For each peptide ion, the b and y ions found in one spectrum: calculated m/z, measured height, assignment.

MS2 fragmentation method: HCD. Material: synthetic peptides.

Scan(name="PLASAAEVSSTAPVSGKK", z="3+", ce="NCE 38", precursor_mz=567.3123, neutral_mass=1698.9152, m_z=[147.113, 211.144, 275.208, 282.181, 308.195, 332.229, 343.713, 419.261, 440.250, 511.287, 518.330, 595.325, 615.382, 640.330, 686.420, 739.398, 787.467, 874.499, 961.531, 1060.600], i=[17, 27, 7, 26, 15, 11, 3, 39, 19, 35, 11, 7, 100, 64, 26, 14, 16, 24, 35, 7], label=["y1", "b2", "y2", "b3", "y6++", "y3", "y7++", "y4", "b5", "b6", "y5", "y12++", "y6", "b7", "y7", "b8", "y8", "y9", "y10", "y11"])

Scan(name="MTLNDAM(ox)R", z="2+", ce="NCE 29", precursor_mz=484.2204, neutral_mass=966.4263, m_z=[175.119, 233.095, 311.634, 322.154, 346.180, 368.176, 393.191, 418.700, 460.222, 508.218, 575.249, 622.261, 735.345, 836.393], i=[10, 53, 1, 4, 1, 11, 25, 4, 2, 32, 1, 100, 91, 49], label=["y1", "b2", "y5++", "y2", "b3", "y6++", "y3", "y7++", "b4", "y4", "b5", "y5", "y6", "y7"])

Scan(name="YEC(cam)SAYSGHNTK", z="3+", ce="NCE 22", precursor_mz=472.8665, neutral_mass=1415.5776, m_z=[147.113, 293.113, 322.162, 403.693, 439.212, 482.728, 556.284, 562.743, 611.213, 627.264, 643.316, 774.276, 806.379, 877.416], i=[4, 28, 4, 5, 5, 12, 7, 100, 5, 33, 10, 3, 5, 3], label=["y1", "b2", "y6++", "y7++", "y8++", "y9++", "y5", "y10++", "b5", "y11++", "y6", "b6", "y7", "y8"])

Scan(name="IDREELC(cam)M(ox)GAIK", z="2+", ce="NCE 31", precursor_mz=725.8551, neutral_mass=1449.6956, m_z=[147.113, 229.118, 260.197, 331.234, 385.219, 388.255, 514.262, 532.231, 535.291, 560.742, 596.260, 611.800, 643.305, 695.321, 756.389, 808.406, 916.419, 1063.455, 1066.491, 1120.476, 1191.513, 1304.597], i=[100, 5, 60, 12, 10, 22, 7, 11, 6, 41, 24, 51, 29, 18, 26, 9, 24, 10, 6, 17, 65, 38], label=["y1", "b2", "y2", "y3", "b3", "y4", "b4", "b8++", "y5", "b9++", "b10++", "y10++", "b5", "y6", "b6", "y7", "b7", "b8", "y9", "b9", "b10", "b11"])

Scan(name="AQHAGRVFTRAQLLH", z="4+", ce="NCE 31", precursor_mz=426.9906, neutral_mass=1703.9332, m_z=[156.077, 200.103, 269.161, 311.164, 337.162, 360.699, 375.541, 382.245, 399.220, 419.748, 433.254, 456.933, 479.600, 484.757, 493.283, 502.620, 542.817, 545.306, 562.807, 581.341, 598.326, 620.867, 649.378, 684.897, 718.897, 753.426], i=[100, 12, 6, 1, 9, 1, 2, 1, 1, 1, 7, 30, 2, 1, 3, 69, 2, 4, 4, 1, 1, 1, 2, 7, 3, 1], label=["y1", "b2", "y2", "b6++", "b3", "b7++", "b10+++", "y3", "b11+++", "y7++", "y11+++", "y12+++", "b13+++", "b9++", "y8++", "y13+++", "y9++", "y14+++", "b10++", "y5", "b11++", "y10++", "y11++", "y12++", "b13++", "y13++"])